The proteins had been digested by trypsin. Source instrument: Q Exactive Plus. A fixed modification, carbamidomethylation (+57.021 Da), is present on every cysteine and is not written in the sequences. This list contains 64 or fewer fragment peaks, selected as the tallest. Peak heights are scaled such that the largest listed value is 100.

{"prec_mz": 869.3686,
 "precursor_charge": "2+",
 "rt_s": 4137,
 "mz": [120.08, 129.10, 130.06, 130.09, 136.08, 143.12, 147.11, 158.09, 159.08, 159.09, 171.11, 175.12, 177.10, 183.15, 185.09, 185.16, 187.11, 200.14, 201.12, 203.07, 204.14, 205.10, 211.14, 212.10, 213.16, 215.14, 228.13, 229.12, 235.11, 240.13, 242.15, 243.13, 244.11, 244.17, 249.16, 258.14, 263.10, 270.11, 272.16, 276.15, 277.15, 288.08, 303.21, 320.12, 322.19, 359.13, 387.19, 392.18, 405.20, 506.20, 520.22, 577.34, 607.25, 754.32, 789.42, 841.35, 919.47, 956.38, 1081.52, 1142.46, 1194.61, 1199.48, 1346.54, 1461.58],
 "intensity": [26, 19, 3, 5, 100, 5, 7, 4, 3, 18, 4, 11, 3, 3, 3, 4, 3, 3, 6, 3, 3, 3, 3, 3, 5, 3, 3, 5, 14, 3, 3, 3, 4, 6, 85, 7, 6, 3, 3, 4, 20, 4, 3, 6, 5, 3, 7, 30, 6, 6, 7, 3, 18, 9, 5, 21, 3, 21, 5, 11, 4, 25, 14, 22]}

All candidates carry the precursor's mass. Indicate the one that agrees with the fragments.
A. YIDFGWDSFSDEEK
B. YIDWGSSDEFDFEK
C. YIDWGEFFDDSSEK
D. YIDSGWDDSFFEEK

Answer: A
The matched b and y ions number 14 for A, 6 for B, 6 for C and 7 for D.

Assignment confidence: very high
Fragment ions: F immonium 120.08, y1-H2O 129.10, y1-NH3 130.09, Y immonium 136.08, y1 147.11, W immonium 159.09, internal-FG-CO 177.10, internal-ID-CO 201.12, internal-DS 203.07, internal-FG 205.10, internal-ID 229.12, internal-SF 235.11, internal-GW 244.11, a2 249.16, y2-H2O 258.14, internal-DF 263.10, y2 276.15, b2 277.15, internal-DFG 320.12, internal-GWD 359.13, y3-H2O 387.19, b3 392.18, y3 405.20, internal-DFGW 506.20, y4 520.22, y5 607.25, y6 754.32, y7 841.35, y8 956.38, y9 1142.46, y10 1199.48, y11 1346.54, y12 1461.58